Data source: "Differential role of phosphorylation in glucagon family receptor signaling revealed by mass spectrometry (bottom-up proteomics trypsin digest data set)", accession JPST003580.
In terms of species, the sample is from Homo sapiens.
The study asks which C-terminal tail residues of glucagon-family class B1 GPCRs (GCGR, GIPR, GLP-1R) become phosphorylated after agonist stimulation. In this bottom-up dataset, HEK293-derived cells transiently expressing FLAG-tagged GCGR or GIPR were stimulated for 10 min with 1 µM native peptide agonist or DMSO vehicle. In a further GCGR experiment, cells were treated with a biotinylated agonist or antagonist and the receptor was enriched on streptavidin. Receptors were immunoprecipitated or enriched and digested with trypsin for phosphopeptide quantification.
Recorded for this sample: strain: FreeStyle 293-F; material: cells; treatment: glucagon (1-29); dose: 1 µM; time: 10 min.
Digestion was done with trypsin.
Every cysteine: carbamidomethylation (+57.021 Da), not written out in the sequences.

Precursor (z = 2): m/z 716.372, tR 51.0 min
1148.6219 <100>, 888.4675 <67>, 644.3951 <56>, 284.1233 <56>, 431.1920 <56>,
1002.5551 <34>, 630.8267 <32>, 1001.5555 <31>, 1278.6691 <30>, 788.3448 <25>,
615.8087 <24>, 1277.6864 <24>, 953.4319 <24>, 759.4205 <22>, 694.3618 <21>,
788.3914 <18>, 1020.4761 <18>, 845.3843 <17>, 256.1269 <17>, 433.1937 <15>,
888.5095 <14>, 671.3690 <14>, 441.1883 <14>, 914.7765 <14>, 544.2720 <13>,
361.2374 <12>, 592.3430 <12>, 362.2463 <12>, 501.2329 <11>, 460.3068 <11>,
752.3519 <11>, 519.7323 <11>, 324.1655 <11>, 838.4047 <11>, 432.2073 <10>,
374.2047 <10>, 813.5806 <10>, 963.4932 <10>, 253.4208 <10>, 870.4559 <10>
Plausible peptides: unassigned